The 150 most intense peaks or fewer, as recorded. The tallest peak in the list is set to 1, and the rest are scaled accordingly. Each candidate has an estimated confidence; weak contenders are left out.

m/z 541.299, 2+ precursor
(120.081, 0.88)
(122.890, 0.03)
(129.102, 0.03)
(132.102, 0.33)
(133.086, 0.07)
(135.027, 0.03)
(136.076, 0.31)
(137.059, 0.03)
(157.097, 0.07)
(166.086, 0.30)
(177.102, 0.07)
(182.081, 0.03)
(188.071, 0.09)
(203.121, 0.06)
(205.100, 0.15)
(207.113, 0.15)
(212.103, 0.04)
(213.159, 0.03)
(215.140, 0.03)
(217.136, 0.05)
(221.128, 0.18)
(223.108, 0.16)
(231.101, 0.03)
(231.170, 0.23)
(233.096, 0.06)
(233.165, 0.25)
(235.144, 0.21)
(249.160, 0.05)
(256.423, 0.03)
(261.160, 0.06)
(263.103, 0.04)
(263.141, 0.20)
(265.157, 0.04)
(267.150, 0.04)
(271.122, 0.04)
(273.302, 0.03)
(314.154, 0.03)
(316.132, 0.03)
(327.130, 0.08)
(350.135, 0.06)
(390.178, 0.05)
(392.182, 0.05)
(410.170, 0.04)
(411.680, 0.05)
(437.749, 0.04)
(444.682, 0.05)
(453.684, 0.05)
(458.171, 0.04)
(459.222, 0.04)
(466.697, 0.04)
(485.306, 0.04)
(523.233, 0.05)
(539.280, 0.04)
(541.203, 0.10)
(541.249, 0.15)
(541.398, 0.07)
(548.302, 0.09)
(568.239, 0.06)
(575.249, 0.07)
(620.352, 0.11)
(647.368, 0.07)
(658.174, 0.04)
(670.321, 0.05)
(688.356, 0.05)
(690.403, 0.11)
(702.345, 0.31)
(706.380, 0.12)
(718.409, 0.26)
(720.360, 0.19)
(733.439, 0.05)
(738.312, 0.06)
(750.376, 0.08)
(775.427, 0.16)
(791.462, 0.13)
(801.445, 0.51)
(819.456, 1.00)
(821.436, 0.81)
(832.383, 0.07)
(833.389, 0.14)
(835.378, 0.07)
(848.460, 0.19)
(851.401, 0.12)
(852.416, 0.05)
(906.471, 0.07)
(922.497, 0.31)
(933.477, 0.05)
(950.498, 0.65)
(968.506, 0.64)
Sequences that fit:
#1 IFMRVATML, 0.99
Mods: none | Monoisotopic mass: 1080.5824 Da | Matched intensity: 54% | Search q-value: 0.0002 | Protein match: Growth hormone-inducible transmembrane protein (GHITM, Q9H3K2) | Residues: 329-337 | Organism: Homo sapiens | Residues whose order the peaks leave open: none
Peak labels:
120.08 imm F
132.10 y1
205.10 internal TM-CO
233.10 internal TM
233.17 a2
261.16 b2
263.14 y2
548.30 b4
647.37 b5
690.40 y6
718.41 b6
791.46 a7
801.45 b7-H2O
819.46 b7
821.44 y7
922.50 a8
933.48 b8-NH3
950.50 b8
968.51 y8

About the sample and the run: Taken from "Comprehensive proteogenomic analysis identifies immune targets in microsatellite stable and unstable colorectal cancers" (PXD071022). The biological source of the sample is Homo sapiens. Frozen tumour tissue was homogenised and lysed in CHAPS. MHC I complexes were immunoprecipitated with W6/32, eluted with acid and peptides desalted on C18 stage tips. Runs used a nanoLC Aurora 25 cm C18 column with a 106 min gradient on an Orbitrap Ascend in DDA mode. Recorded for this sample: material: primary tumor tissue (sigmoid colon); clinical group: colon adenocarcinoma; extract: HLA class I peptides (W6/32 immunoprecipitation). Was there a digestion step? No, the peptides were measured without protease treatment. Spectra from Orbitrap Ascend.